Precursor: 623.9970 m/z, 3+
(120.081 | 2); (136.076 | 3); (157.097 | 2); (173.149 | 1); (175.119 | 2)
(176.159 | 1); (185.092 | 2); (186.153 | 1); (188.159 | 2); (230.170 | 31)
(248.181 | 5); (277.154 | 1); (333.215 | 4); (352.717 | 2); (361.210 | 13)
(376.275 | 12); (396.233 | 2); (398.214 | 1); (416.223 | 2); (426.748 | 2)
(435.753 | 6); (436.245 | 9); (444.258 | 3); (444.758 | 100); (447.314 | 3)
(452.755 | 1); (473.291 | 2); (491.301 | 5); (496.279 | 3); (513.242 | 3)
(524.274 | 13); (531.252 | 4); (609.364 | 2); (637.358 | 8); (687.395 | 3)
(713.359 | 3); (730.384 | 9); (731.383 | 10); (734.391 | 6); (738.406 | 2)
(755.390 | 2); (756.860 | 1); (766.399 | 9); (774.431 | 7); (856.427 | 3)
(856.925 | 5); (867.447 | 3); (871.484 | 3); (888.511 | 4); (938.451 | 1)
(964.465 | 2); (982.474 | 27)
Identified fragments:
376.275	y1 +K[TMT6plex]
491.301	y2 +D
352.717	y4++ +GR
396.233	y5++ +S
888.511	y6 +P
444.758	y6++
755.390	y11++
361.210	b1 +[TMT6plex]-M
524.274	b2 +Y
637.358	b3 +L
766.399	b4 +E
867.447	b5 +T
982.474	b6 +D
473.291	y2-H2O
687.395	y4-NH3
774.431	y5-NH3
871.484	y6-NH3
435.753	y6-H2O++
436.245	y6-NH3++
964.465	b6-H2O
333.215	a1
496.279	a2
609.364	a3
738.406	a4
157.097	int PS-CO
185.092	int PS
277.154	int YL
398.214	int PSGR
513.242	int PSGRD
136.076	immonium Y
230.170	whole tag
Best hit: [TMT6plex]-MYLETDPSGRDK[TMT6plex]
Reliability: very strong
Modified residues: a TMT 6/10/11-plex tag on the N-terminus and a TMT 6/10/11-plex tag on K12
Monoisotopic mass: 1868.9708 Da
Matched intensity: 81%
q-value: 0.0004
Protein's organism: Homo sapiens
Order not fixed by the main ion series: G9-R10

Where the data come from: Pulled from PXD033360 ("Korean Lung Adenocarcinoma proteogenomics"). Biological source: Homo sapiens. Experimental condition: material: lung tissue; clinical group: never-smoker lung adenocarcinoma without EGFR or ALK alteration; extract: tryptic peptides, high-pH reversed-phase fraction, global proteome; fraction: 17. Protease: trypsin. Run on Q Exactive, fragmented with HCD.